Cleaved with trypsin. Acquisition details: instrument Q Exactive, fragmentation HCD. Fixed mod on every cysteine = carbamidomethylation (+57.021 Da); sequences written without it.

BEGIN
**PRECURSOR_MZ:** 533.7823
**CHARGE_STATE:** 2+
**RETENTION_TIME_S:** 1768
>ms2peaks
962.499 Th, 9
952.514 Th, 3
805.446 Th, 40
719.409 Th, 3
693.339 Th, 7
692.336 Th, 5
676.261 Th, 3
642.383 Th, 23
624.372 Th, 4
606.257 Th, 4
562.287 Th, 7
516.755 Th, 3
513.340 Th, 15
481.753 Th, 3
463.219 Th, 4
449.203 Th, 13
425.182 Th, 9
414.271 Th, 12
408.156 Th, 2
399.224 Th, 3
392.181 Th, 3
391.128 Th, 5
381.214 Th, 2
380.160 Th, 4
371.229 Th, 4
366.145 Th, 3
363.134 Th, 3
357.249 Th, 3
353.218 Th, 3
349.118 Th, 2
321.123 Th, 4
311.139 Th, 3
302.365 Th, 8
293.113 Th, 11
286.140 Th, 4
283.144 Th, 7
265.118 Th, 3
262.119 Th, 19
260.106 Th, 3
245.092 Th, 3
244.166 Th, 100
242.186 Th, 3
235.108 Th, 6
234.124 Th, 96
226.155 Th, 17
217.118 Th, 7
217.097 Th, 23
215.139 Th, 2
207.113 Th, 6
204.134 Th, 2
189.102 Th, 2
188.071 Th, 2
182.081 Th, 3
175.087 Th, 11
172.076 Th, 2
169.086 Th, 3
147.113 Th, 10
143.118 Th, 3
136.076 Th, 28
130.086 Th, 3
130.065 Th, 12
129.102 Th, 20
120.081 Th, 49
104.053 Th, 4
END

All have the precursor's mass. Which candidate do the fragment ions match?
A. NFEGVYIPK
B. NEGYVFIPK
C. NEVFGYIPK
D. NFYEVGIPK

D, peptide NFYEVGIPK. Matched b and y ions per candidate: 6 for A, 4 for B, 4 for C and 10 for D.

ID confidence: very high
Annotated peaks: y2+ = 244.166 | a2+ = 234.124 | imm. F = 120.081 | y7+ = 805.446 | imm. Y = 136.076 | y6+ = 642.383 | y1-H2O+ = 129.102 | b2+ = 262.119 | y2-H2O+ = 226.155 | y5+ = 513.340 | int YEVG = 449.203 | y4+ = 414.271 | int YE = 293.113 | y1+ = 147.113 | b3+ = 425.182 | int FY-CO = 283.144 | y6-H2O+ = 624.372 | int EVG = 286.140 | int YEV = 392.181 | b2-NH3+ = 245.092 | int FY = 311.139 | y3+ = 357.249 | int EVGI = 399.224 | int YE-CO = 265.118 | y1-NH3+ = 130.086 | y8+ = 952.514 | b3-NH3+ = 408.156